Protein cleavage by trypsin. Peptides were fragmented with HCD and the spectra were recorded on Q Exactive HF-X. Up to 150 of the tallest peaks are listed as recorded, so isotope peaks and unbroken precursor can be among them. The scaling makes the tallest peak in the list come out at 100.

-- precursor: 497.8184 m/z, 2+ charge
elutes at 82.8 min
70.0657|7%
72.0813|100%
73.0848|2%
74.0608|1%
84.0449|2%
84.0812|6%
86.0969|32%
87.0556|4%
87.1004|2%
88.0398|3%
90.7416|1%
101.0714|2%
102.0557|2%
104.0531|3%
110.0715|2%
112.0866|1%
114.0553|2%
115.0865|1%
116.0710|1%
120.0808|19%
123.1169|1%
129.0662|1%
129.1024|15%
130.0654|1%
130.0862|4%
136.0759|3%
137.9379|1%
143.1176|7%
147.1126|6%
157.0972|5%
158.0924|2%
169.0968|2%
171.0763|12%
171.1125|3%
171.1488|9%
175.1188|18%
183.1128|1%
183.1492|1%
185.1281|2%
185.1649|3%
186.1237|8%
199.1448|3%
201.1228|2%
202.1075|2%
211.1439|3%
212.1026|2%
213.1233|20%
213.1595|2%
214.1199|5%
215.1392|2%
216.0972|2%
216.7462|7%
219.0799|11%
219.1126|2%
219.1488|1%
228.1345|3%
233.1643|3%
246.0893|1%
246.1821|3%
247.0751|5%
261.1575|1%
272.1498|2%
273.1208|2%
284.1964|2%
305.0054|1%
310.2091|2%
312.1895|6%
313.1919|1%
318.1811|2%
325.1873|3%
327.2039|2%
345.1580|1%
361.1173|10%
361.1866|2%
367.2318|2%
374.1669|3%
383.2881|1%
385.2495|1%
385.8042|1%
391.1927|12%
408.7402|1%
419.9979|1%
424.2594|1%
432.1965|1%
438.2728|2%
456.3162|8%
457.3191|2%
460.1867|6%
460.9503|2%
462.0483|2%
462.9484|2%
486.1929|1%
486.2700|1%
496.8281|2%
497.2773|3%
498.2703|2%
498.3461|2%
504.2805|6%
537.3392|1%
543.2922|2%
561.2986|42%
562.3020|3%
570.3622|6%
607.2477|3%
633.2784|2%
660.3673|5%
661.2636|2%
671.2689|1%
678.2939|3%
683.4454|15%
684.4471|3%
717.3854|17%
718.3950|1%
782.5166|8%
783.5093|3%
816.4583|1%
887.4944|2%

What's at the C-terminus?
Lysine, i.e. K.

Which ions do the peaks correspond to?
147.1126 is y1 +K, 246.1821 is y2 +V, 456.3162 is y4 +PL, 570.3622 is y5 +N, 683.4454 is y6 +L, 782.5166 is y7 +V, 114.0553 is b1 +(ac)-A, 213.1233 is b2 +V, 312.1895 is b3 +V, 129.1024 is y1-H2O, 130.0862 is y1-NH3, 185.1281 is a2, 284.1964 is a3, 325.1873 is int LNP, 327.2039 is int VLN, 438.2728 is int LNPL, 70.0657 is imm P, 72.0813 is imm V, 84.0812 is imm K-NH3, 86.0969 is imm L/I, 87.0556 is imm N, 73.0848 is imm V 13C, 87.1004 is imm L/I 13C, 313.1919 is b3 13C, 457.3191 is y4 13C, 684.4471 is y6 13C

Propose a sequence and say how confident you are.
(ac)-AVVLNPLVK
ID confidence: 0.99

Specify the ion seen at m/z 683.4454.
The identity of the m/z 683.4454 peak is y6: the last 6 residues (LNPLVK), charge 1+.